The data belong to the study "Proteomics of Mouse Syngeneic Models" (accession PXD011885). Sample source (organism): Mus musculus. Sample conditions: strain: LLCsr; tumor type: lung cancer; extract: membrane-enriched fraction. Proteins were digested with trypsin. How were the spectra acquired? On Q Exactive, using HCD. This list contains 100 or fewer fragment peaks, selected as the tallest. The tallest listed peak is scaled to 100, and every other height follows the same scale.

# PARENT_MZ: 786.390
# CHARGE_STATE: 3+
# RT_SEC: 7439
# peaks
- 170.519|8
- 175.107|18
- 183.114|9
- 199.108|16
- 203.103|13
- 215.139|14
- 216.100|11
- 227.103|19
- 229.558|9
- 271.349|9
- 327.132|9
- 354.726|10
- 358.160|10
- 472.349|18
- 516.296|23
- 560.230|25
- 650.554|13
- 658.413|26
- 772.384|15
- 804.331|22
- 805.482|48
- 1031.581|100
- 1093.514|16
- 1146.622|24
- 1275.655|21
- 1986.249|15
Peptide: TTSSETNTFLEDPEFADIVLK [90%]
Molecular formula: C104H161N23O39 | Calculated monoisotopic mass: 2356.1322 Da | Matched intensity: 71% | Backbone bonds with an ion: 7 of 20 | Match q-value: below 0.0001 | Organism: Mus musculus | Observed mass: 2356.148 Da
Fragment ions: {"472.349": "y4", "658.413": "y6 +AD", "805.482": "y7 +F", "1031.581": "y9 +PE", "516.296": "y9++", "1146.622": "y10 +D", "1275.655": "y11 +E", "203.103": "b2 +TT", "804.331": "b8-H2O", "175.107": "a2", "199.108": "internal PE-CO", "216.100": "internal TN", "227.103": "internal PE", "358.160": "internal LED"}